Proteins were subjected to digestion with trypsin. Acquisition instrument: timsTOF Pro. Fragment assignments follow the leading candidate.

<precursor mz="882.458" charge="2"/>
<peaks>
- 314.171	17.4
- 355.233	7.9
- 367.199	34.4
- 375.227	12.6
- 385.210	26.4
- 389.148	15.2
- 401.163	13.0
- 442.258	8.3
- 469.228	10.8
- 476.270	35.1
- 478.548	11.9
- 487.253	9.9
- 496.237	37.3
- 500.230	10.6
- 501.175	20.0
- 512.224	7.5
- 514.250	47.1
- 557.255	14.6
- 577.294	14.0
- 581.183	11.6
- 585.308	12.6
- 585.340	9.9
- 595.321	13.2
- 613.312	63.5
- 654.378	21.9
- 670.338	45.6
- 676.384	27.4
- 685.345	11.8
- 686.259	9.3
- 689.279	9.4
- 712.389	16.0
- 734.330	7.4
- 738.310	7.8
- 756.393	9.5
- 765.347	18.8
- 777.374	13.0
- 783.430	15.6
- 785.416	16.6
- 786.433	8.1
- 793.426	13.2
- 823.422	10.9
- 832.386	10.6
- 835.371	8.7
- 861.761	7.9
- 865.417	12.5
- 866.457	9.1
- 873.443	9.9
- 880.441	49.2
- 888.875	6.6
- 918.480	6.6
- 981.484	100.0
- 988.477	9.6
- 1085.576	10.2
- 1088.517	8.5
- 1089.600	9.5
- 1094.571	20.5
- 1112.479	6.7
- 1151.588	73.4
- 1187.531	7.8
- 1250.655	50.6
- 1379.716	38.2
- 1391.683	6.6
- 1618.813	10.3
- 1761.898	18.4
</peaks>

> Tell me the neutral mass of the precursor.
1762.901 Da, from (m/z − 1.00728) × 2.

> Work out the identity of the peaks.
y3 +EVK: 375.23
y4 +T: 476.27
y6 +TV: 676.38
y7 +M[Oxidation]: 823.42
y8 +G: 880.44
y9 +T: 981.48
y10 +I: 1094.57
y11 +G: 1151.59
y12 +V: 1250.66
y13 +E: 1379.72
b3 +EAL: 314.17
b4 +A: 385.21
b5 +E: 514.25
b6 +V: 613.31
b7 +G: 670.34
b8 +I: 783.43
b11 +TGM[Oxidation]: 1088.52
b4-H2O: 367.20
b5-H2O: 496.24
b9-H2O: 866.46
p-H2O^2: 873.44

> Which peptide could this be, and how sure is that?
EALAEVGITGM[Oxidation]TVTEVK
ID confidence: 0.99

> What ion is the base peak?
Assignment for m/z 981.484: y9, i.e. the last 9 residues (TGMTVTEVK), charge 1+.